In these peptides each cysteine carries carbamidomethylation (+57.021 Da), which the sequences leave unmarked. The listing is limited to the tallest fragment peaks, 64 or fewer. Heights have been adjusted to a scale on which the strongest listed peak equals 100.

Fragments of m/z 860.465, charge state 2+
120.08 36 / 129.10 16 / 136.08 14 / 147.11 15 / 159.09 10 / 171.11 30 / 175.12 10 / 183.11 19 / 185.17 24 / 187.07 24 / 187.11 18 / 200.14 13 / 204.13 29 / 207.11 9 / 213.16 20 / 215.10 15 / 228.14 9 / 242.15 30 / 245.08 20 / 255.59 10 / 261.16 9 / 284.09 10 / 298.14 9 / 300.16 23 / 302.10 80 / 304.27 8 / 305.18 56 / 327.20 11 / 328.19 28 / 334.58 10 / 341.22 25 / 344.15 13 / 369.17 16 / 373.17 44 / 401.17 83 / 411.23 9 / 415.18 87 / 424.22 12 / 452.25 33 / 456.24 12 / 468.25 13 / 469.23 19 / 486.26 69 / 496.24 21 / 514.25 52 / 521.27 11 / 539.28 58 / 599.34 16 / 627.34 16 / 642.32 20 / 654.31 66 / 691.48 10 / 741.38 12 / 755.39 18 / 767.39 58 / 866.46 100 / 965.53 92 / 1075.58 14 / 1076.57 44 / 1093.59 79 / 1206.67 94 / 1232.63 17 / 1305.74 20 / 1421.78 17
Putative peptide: IGEDVLQVVIDSFTGK
Certainty: 0.99
Close rivals: none in contention
Cleavages seen: 14 of 15
Measured neutral mass: 1718.915 Da
Order not fixed by the main ion series: I1-G2
Labelled peaks: 147.11 = y1 | 204.13 = y2 | 305.18 = y3 | 452.25 = y4 | 539.28 = y5 | 654.31 = y6 | 767.39 = y7 | 866.46 = y8 | 965.53 = y9 | 1093.59 = y10 | 1206.67 = y11 | 1305.74 = y12 | 171.11 = b2 | 300.16 = b3 | 415.18 = b4 | 514.25 = b5 | 627.34 = b6 | 755.39 = b7 | 129.10 = y1-H2O | 187.11 = y2-NH3 | 521.27 = y5-H2O | 1075.58 = y10-H2O | 1076.57 = y10-NH3 | 496.24 = b5-H2O | 486.26 = a5 | 599.34 = a6 | 185.17 = int(VL-CO) | 187.07 = int(GE) | 200.14 = int(QV-CO) | 213.16 = int(VL) | 215.10 = int(DV) | 228.14 = int(QV) | 242.15 = int(LQ) | 245.08 = int(ED) | 284.09 = int(GED-H2O) | 302.10 = int(GED) | 327.20 = int(QVV) | 328.19 = int(DVL) | 341.22 = int(VLQ) | 344.15 = int(EDV) | 401.17 = int(GEDV) | 456.24 = int(DVLQ) | 120.08 = immonium F

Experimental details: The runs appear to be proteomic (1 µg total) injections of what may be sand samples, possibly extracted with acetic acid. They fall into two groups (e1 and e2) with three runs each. enzyme=trypsin. Tandem mass spectra were obtained by HCD.